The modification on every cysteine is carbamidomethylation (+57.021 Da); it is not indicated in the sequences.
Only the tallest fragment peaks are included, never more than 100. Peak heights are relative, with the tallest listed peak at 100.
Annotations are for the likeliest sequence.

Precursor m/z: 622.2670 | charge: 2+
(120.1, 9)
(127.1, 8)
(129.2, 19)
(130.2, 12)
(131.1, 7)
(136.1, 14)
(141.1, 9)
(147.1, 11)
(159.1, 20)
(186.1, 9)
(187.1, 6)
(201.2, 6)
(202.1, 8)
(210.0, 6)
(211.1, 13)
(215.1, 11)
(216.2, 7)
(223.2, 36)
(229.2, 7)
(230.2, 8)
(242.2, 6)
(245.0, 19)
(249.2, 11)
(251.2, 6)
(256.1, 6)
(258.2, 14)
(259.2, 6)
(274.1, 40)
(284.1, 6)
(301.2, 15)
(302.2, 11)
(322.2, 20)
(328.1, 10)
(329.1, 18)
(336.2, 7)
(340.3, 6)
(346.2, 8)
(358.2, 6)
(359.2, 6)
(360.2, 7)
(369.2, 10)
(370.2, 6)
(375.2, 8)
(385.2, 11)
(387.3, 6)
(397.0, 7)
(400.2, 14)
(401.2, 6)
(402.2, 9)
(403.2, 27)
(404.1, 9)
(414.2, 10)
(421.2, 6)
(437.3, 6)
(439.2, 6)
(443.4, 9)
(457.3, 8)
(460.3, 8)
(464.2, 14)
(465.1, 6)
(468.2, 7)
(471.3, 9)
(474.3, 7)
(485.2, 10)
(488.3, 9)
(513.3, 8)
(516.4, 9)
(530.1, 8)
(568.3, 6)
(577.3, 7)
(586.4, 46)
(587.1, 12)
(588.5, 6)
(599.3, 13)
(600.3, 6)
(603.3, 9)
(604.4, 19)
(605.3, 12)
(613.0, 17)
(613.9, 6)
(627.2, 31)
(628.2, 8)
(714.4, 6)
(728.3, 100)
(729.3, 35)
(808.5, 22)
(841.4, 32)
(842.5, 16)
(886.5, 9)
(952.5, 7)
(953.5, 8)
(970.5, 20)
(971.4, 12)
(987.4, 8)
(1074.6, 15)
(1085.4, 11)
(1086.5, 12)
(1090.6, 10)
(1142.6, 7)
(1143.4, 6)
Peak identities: 464.2 = y3 +Q(deam)CR; 627.2 = y4 +Y; 728.3 = y5 +T; 841.4 = y6 +I; 421.2 = y6^2; 970.5 = y7 +E; 1085.4 = y8 +D; 1142.6 = y9 +G; 159.1 = b2 +TG; 274.1 = b3 +D; 403.2 = b4 +E; 952.5 = y7-H2O; 953.5 = y7-NH3; 141.1 = b2-H2O; 256.1 = b3-H2O; 385.2 = b4-H2O; 599.3 = b6-H2O; 375.2 = a4; 488.3 = a5; 136.1 = immonium Y; 404.1 = b4 13C; 600.3 = b6-H2O 13C; 628.2 = y4 13C; 729.3 = y5 13C; 842.5 = y6 13C; 971.4 = y7 13C
Peptide: TGDEITYQ(deam)CR - 90%
Mods: deamidation on Q8
Precursor mass error: +0.6 ppm
Intensity explained: 38%

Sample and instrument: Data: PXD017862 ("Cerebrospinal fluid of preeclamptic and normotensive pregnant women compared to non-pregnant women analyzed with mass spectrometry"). Biological source: Homo sapiens. Sample details: material: cerebrospinal fluid. Protease used: trypsin. Spectra from Orbitrap Fusion Lumos, fragmentation method HCD. Fragment tolerance: 0.5 m/z.